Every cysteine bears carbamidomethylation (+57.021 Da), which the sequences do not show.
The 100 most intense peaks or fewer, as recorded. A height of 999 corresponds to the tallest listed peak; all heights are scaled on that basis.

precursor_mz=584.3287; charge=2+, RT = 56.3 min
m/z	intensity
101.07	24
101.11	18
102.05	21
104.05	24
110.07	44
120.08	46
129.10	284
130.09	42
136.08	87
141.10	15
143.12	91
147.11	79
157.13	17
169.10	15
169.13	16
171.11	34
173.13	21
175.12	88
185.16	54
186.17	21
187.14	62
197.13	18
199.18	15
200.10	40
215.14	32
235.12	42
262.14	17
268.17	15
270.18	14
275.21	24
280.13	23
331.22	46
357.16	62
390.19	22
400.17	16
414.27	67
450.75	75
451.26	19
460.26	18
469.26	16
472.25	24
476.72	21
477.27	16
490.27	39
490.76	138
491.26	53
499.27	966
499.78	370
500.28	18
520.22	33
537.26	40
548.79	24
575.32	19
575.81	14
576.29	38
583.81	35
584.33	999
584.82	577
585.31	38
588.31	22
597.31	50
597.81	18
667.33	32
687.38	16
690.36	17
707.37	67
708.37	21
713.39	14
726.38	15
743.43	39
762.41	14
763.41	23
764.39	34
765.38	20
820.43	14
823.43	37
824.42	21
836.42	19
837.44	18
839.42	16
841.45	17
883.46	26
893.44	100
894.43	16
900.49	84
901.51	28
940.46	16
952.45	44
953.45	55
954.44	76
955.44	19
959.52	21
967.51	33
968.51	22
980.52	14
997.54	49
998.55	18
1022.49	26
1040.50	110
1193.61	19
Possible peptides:
1. GIPPLTEERR: 98%
Modified residues: none | Formula: C50H86N16O16 | Theoretical neutral mass: 1166.6408 Da | Precursor mass error: +1.8 ppm | Intensity explained: 60% | Peptide ends: one end was not made by the enzyme
Peaks accounted for: 102.05 -> Imm-E, 143.12 -> a_2, 171.11 -> b_2, 175.12 -> y_1, 268.17 -> b_3, 331.22 -> y_2, 450.75 -> y_7++, 460.26 -> y_3, 490.27 -> y_8-H2O++, 490.76 -> y_8-NH3++, 491.26 -> y_8-NH3++ iso1, 499.27 -> y_8++, 499.78 -> y_8++ iso1, 500.28 -> y_8++ iso2, 575.32 -> precursor-H2O++, 575.81 -> precursor-NH3++, 584.33 -> precursor++, 584.82 -> precursor++ iso1, 667.33 -> internal-PPLTEE, 690.36 -> y_5, 726.38 -> internal-PLTEER, 837.44 -> b_8, 883.46 -> y_7-NH3, 900.49 -> y_7, 980.52 -> y_8-NH3, 997.54 -> y_8, 998.55 -> y_8 iso1

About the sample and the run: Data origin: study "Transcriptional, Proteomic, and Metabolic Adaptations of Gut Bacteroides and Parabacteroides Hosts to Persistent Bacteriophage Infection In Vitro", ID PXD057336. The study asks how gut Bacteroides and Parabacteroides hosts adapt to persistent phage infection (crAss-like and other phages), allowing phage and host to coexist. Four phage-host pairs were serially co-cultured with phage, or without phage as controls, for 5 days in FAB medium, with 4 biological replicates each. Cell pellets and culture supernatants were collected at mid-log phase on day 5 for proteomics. Enzyme: trypsin. Setup: Orbitrap Exploris 480, HCD.